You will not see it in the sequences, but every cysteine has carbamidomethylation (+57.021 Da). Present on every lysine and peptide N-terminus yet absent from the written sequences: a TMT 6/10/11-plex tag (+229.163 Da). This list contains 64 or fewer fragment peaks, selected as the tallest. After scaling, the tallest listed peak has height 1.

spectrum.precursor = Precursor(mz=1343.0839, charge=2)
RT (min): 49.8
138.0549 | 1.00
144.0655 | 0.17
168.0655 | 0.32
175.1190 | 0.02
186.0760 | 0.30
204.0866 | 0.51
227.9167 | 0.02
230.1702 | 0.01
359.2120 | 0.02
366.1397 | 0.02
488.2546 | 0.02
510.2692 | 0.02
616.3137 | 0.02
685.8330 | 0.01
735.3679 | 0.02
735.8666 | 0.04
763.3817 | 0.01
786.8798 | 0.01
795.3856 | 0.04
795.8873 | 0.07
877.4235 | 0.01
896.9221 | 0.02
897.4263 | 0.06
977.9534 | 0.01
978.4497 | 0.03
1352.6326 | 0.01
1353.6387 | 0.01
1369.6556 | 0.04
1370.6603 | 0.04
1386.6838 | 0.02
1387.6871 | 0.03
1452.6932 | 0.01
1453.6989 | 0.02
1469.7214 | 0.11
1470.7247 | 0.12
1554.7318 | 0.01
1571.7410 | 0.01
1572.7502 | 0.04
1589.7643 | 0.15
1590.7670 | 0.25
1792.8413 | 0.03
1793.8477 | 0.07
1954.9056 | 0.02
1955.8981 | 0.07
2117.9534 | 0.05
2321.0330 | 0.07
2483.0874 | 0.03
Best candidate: EEQFN[Glycan:HexNAc4Hex3]STFR, 90%
Mods: an N-glycan of composition HexNAc4Hex3 on N5
Molecular formula: C108[13C]4H174N19[15N]O55
Calculated monoisotopic mass: 2684.1538 Da
Intensity explained: 77%
Organism: Homo sapiens
Residues the ladder does not order: S6-F8
Annotation:
mz,ion
175.1190,y1
510.2692,y4
359.2120,b1
488.2546,b2
616.3137,b3
763.3817,b4
877.4235,b5
138.0549,ox HexNAc fragment
144.0655,ox HexNAc fragment
168.0655,ox HexNAc-2H2O
186.0760,ox HexNAc-H2O
204.0866,ox HexNAc
366.1397,ox HexHexNAc
795.3856,Y1^2
896.9221,Y2^2
977.9534,Y3^2
1386.6838,Y0
1589.7643,Y1
1792.8413,Y2
1954.9056,Y3
230.1702,whole tag
795.8873,Y1^2 13C
1590.7670,Y1 13C

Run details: Derived from Homo sapiens. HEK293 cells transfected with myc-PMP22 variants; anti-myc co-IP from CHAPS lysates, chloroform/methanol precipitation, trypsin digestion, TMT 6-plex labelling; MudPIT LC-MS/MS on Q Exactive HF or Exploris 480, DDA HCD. Sample conditions: strain: HEK293; material: cell lysate; treatment: anti-myc co-immunoprecipitation (PMP22 bait); extract: anti-myc immunoprecipitate; method: TMT 6-plex, MudPIT LC-MS/MS. The digestion used trypsin. Method used for fragmentation: HCD.